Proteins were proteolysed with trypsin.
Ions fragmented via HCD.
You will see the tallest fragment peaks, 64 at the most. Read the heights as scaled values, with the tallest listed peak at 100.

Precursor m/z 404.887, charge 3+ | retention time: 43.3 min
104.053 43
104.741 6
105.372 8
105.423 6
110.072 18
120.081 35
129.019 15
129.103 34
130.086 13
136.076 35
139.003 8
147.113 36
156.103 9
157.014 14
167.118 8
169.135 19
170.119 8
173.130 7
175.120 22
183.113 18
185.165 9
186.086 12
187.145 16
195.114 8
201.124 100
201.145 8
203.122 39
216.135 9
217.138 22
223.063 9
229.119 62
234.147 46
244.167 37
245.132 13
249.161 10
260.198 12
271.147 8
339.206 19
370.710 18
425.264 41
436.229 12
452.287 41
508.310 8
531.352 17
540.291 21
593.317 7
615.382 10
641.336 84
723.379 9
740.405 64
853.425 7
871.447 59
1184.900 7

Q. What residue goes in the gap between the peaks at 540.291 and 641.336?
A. The match is threonine (T): gap 101.045, residue mass 101.048.

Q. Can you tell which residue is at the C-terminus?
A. Arginine, i.e. R.

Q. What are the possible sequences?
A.
#1 LDIMVTDHLR	99%

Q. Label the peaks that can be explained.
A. 175.120: y1; 425.264: y3; 540.291: y4; 641.336: y5; 740.405: y6; 370.710: y6++; 871.447: y7; 436.229: y7++; 229.119: b2; 723.379: y6-NH3; 201.124: a2; 217.138: int(IM-CO); 245.132: int(IM); 104.053: immonium M; 110.072: immonium H